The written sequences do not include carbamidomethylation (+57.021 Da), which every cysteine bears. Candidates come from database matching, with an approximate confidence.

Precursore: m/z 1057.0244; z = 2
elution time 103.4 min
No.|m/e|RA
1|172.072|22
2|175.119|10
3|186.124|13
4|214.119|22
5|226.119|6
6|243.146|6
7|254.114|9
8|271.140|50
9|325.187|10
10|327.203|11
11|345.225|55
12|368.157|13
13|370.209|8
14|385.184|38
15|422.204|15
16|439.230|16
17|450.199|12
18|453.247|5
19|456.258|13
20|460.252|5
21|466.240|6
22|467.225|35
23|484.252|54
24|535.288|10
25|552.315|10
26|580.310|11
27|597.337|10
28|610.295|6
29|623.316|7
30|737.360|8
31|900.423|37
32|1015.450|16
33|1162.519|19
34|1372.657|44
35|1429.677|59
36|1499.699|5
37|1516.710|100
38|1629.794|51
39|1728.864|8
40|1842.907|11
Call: NGVNVISGPIFDYNYN(+0.98)GLR 0.99
PTMs: deamidation on N16
Molecular formula: C95H141N25O30
Intensity explained: 89%
Bond coverage: 15 of 18
Taxon: Mus musculus
Measured neutral mass: 2112.034 Da
Order taken from the database: N1-G2, P9-I10, G17-L18
Peak labels: 172.072 (b2) | 175.119 (y1) | 186.124 (int VN-CO) | 214.119 (int VN) | 243.146 (a3) | 254.114 (b3-NH3) | 271.140 (b3) | 327.203 (int NVI) | 345.225 (y3) | 368.157 (b4-NH3) | 370.209 (int GVNV) | 385.184 (b4) | 456.258 (a5) | 460.252 (y4) | 466.240 (b5-H2O) | 467.225 (b5-NH3) | 484.252 (b5) | 580.310 (b6-NH3) | 597.337 (b6) | 623.316 (y5) | 737.360 (y6) | 900.423 (y7) | 1015.450 (y8) | 1162.519 (y9) | 1372.657 (y11) | 1429.677 (y12) | 1516.710 (y13) | 1629.794 (y14) | 1728.864 (y15) | 1842.907 (y16)

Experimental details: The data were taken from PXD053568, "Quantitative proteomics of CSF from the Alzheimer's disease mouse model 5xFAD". The sample material stems from Mus musculus. The sample: material: cerebrospinal fluid. The peptides come from proteins digested with trypsin. Acquisition: HCD on Q Exactive HF.